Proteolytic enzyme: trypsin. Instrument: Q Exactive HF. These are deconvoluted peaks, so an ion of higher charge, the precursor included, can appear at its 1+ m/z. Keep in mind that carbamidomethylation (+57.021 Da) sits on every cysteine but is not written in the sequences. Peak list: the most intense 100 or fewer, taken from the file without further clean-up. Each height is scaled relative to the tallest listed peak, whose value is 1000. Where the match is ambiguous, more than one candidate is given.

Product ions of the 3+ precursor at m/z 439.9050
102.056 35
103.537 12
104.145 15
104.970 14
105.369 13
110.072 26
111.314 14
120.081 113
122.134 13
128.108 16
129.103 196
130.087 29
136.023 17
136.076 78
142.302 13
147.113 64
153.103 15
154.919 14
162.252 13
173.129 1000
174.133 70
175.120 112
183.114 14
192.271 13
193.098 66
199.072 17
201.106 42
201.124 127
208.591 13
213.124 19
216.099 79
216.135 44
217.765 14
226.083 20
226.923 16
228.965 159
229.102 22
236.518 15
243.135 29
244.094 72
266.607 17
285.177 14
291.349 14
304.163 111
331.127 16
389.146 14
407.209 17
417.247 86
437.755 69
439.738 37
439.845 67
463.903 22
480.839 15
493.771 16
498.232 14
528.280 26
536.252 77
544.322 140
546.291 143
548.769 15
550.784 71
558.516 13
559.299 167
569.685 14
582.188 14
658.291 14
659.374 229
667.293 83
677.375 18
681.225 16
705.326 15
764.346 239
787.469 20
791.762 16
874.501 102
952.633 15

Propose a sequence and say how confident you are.
SLNESKIEIER (prob. 0.99)

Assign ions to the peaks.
[(175.12, "y_1+"), (304.16, "y_2+"), (417.25, "y_3+"), (546.29, "y_4+"), (659.37, "y_5+"), (787.47, "y_6+"), (874.50, "y_7+"), (437.76, "y_7++"), (559.30, "y_9++"), (201.12, "b_2+"), (528.28, "y_4-H2O+"), (550.78, "y_9-NH3++"), (183.11, "b_2-H2O+"), (173.13, "a_2+"), (216.10, "internal NE-CO"), (216.14, "internal SK"), (226.08, "internal NE-H2O"), (243.14, "internal IE"), (244.09, "internal NE"), (331.13, "internal NES"), (102.06, "imm(E)"), (174.13, "a_2+ isotope")]

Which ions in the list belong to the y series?
y1, y2, y3, y4, y5, y6, y7 and y9.

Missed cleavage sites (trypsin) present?
Count: 1. Location: after K6.

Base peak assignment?
m/z 173.129 is labelled a_2+, which refers to the first 2 residues (SL), charge 1+, minus CO.